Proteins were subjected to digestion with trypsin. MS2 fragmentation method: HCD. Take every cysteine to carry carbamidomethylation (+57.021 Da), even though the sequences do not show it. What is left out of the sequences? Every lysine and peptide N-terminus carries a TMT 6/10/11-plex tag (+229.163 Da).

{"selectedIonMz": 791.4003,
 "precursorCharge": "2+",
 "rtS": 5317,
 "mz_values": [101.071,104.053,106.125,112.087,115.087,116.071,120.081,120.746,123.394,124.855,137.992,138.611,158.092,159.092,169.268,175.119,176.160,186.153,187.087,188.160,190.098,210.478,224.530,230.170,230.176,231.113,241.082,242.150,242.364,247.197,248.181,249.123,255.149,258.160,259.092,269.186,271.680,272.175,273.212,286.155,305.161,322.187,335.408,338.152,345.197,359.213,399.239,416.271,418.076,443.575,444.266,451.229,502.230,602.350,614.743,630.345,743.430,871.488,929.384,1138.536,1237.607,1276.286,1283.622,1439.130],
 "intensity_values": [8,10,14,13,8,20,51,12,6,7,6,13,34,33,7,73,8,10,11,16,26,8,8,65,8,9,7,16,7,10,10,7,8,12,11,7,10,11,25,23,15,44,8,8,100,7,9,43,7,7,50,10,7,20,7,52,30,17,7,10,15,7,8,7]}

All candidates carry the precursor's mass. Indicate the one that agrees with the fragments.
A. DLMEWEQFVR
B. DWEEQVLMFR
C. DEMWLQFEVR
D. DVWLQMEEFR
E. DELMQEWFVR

It is D, DVWLQMEEFR.

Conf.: 0.99
Annotated peaks: 101.07 = imm Q, 104.05 = imm M, 112.09 = imm R-NH3, 120.08 = imm F, 158.09 = y(1)-NH3, 159.09 = imm W, 175.12 = y(1), 230.17 = intact tag, 241.08 = internal EE-H2O, 242.15 = internal LQ, 258.16 = internal VW-CO, 259.09 = internal EE, 286.16 = internal VW, 305.16 = y(2)-NH3, 322.19 = y(2), 345.20 = b(1), 399.24 = internal VWL, 416.27 = a(2), 444.27 = b(2), 451.23 = y(3), 502.23 = internal LQME, 602.35 = a(3), 630.35 = b(3), 743.43 = b(4), 871.49 = b(5), 1138.54 = y(8), 1237.61 = y(9)